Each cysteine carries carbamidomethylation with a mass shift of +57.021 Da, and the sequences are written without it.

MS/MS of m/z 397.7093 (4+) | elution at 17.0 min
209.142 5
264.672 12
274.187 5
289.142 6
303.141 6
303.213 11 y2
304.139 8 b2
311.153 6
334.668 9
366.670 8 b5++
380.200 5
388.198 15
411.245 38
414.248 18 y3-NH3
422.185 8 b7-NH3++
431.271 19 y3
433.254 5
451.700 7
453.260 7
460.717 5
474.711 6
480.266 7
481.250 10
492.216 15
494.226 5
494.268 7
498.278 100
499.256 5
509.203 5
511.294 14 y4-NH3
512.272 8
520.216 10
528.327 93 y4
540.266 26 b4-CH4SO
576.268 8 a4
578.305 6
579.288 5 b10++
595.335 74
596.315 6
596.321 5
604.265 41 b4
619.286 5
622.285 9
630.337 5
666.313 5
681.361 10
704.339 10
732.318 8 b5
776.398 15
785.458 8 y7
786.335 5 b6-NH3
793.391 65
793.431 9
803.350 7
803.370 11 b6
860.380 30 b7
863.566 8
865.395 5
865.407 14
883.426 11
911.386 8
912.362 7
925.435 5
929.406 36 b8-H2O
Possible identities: {"M[Oxidation]RYHQAGSIPQKR": "high"}
Modifications: oxidation on M1
Elemental formula: C67H110N24O19S
Monoisotopic mass: 1586.8100 Da
Error: -1.2 ppm
Matched intensity: 37%
Bonds covered: 8 of 12
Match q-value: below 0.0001
Order not shown by the fragments: M1-R2, Y3-H4, S8-I9, K12-R13

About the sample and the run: The sample was obtained from Chryseobacterium nematophagum. Recorded for this sample: material: culture supernatant (secreted proteins); genotype: wild type; time: overnight culture; extract: TCA precipitation. For digestion, trypsin was used. Spectra were acquired on timsTOF HT.